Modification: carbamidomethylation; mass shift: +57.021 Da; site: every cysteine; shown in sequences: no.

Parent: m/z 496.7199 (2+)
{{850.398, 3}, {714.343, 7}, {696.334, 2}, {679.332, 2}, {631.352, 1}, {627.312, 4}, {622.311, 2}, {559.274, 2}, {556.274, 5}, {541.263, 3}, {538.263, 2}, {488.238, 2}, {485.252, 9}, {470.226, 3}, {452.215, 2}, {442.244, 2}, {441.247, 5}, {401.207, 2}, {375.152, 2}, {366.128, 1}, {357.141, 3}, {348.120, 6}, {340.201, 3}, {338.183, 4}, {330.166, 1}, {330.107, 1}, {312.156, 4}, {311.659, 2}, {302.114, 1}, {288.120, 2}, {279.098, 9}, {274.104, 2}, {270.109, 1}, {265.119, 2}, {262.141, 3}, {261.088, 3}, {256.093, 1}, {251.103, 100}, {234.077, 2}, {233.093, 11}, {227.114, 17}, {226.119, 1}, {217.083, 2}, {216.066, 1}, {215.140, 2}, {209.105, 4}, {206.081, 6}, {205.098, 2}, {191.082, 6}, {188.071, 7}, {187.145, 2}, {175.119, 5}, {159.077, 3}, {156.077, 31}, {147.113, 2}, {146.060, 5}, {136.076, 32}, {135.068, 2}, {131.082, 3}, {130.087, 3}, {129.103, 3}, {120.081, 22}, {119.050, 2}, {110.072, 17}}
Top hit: DYSADTLAH [99%]
Mods: none | Elemental formula: C42H61N11O17 | Error: +0.6 ppm | From protein: Urokinase-type plasminogen activator (PLAU, P00749) | Residues: 264-272 | Observed mass: 991.425 Da
Ion assignments: [(110.07, "imm. H"), (131.08, "int(SA-CO)"), (136.08, "imm. Y"), (156.08, "y1+"), (159.08, "int(SA)"), (187.15, "int(TL-CO)"), (209.11, "y2-H2O+"), (215.14, "int(TL)"), (217.08, "int(DT)"), (227.11, "y2+"), (251.10, "a2+"), (256.09, "int(SAD-H2O)"), (261.09, "b2-H2O+"), (270.11, "int(ADT-H2O)"), (274.10, "int(SAD)"), (279.10, "b2+"), (288.12, "int(ADT)"), (312.16, "int(DTL-H2O)"), (330.17, "int(DTL)"), (340.20, "y3+"), (348.12, "b3-H2O+"), (366.13, "b3+"), (375.15, "int(SADT)"), (401.21, "int(ADTL)"), (441.25, "y4+"), (538.26, "y5-H2O+"), (556.27, "y5+"), (627.31, "y6+"), (696.33, "y7-H2O+"), (714.34, "y7+")]

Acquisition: Sample organism: Homo sapiens. Fragmentation was carried out by HCD.